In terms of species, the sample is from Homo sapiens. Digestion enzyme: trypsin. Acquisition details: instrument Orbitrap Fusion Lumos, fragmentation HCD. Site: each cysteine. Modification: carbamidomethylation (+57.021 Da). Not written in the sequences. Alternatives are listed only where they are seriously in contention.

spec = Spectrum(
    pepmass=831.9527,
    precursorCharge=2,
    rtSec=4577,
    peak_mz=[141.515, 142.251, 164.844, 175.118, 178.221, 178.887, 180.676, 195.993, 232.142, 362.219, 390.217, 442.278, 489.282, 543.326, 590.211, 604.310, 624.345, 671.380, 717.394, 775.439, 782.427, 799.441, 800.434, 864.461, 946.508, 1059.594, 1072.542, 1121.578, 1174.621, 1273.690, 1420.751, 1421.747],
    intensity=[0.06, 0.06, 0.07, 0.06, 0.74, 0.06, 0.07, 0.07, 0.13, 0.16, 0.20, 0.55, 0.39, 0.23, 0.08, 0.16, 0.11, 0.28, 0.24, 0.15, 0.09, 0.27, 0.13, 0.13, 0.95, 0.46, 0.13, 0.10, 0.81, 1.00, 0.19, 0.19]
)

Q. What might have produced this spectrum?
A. K[GG]FVDIFQQTPLGR (0.99)

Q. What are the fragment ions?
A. 1273.690 y11, 946.508 y8, 1174.621 y10, 442.278 y4, 1059.594 y9, 489.282 b3, 671.380 y6, 799.441 y7, 717.394 b5, 543.326 y5, 390.217 b2, 1420.751 y12, 1421.747 y12 isotope, 362.219 a2, 604.310 b4, 232.142 y2, 864.461 b6, 175.118 y1

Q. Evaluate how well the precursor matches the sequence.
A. From the calculated m/z, 831.9517, an error of +1.1 ppm follows.

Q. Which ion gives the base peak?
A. The peak at m/z 1273.690 belongs to y11, i.e. the last 11 residues (VDIFQQTPLGR), charge 1+.

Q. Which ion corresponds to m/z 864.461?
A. The ion b6 accounts for m/z 864.461: the first 6 residues (KFVDIF), charge 1+.

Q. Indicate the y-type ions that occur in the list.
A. y1, y2, y4, y5, y6, y7, y8, y9, y10, y11 and y12.